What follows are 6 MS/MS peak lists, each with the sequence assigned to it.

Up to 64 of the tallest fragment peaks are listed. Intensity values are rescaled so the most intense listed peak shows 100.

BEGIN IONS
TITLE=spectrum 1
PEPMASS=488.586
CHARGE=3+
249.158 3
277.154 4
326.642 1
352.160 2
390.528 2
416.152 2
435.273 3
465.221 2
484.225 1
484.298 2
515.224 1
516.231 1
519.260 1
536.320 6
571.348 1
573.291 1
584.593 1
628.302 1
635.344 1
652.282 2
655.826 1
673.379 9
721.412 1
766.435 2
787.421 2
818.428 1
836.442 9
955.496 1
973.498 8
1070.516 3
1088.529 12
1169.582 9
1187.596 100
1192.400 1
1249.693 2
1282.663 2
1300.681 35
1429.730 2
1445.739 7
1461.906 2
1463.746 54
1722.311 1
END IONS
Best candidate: YLVDHYHTFLR, probability 99%
Molecular formula: C70H98N18O17
Share of listed intensity explained: 87%
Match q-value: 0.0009
Interpreted peaks:
249.16,a2
277.15,b2
352.16,int VDH
435.27,y3
515.22,int VDHY
536.32,y4
673.38,y5
818.43,y6-H2O
836.44,y6
955.50,y7-H2O
973.50,y7
1070.52,y8-H2O
1088.53,y8
1169.58,y9-H2O
1187.60,y9
1282.66,y10-H2O
1300.68,y10
1463.75,precursor

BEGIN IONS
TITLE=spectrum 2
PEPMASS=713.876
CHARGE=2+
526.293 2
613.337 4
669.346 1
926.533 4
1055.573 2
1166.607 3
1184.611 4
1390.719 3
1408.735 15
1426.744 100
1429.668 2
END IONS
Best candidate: ELEERIMELHK, probability 90%
Molecular formula: C61H103N17O20S
Share of listed intensity explained: 82%
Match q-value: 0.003
Interpreted peaks:
526.29,y4
926.53,y7
1055.57,y8
1166.61,y9-H2O
1184.61,y9
1426.74,precursor

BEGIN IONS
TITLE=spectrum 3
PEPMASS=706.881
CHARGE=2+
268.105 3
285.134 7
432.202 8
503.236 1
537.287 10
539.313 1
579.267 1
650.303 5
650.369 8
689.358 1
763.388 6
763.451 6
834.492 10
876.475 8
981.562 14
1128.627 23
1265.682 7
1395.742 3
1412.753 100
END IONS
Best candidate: FHFFALLPHQR, probability 99%
Molecular formula: C70H97N19O13
Share of listed intensity explained: 96%
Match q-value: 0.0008
Interpreted peaks:
285.13,b2
432.20,b3
503.24,int HFFA
537.29,y4
579.27,b4
650.30,b5
650.37,y5
763.39,b6
763.45,y6
834.49,y7
876.48,b7
981.56,y8
1128.63,y9
1265.68,y10
1412.75,precursor

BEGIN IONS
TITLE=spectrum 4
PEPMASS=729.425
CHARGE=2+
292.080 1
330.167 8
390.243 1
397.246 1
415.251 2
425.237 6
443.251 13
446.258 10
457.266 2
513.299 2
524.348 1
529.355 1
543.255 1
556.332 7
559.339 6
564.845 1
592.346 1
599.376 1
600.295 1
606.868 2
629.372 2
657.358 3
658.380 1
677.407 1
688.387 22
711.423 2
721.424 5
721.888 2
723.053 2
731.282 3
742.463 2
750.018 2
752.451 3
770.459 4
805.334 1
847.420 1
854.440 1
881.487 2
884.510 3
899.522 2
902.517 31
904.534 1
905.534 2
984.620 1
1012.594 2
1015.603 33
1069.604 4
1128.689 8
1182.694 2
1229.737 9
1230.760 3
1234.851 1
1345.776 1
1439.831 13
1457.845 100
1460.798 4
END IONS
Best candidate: DLTLLITERQQK, probability 99%
Molecular formula: C63H112N18O21
Share of listed intensity explained: 68%
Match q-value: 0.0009
Interpreted peaks:
330.17,b3
443.25,b4
559.34,y4
564.85,y9++
592.35,b10++
688.39,y5
884.51,y7-H2O
899.52,b8
902.52,y7
1015.60,y8
1128.69,y9
1229.74,y10
1457.85,precursor

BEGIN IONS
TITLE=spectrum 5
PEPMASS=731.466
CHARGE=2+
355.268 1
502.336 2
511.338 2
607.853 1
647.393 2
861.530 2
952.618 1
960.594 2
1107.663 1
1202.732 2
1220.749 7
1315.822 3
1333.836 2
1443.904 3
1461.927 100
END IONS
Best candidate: KIIFVITHHLLK, probability 99%
Molecular formula: C72H120N18O14
Share of listed intensity explained: 95%
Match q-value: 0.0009
Interpreted peaks:
355.27,b3
502.34,b4
647.39,y5
861.53,y7
960.59,y8
1107.66,y9
1202.73,b10
1220.75,y10
1315.82,b11
1333.84,y11
1461.93,precursor

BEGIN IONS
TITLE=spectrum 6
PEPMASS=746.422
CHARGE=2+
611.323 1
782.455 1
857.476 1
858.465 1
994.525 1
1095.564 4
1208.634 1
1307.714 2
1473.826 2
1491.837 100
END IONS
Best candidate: ALVITHFVHVAER, probability 90%
Molecular formula: C69H110N20O17
Share of listed intensity explained: 96%
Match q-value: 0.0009
Interpreted peaks:
611.32,y5
782.46,b7
994.53,y8
1095.56,y9
1208.63,y10
1307.71,y11
1491.84,precursor

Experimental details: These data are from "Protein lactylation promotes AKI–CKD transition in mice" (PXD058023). The sample was taken from Mus musculus. Proteins were proteolysed with trypsin. Spectra were acquired on timsTOF Pro. Where isotope peaks gave a fragment's charge, it was converted to its singly charged m/z.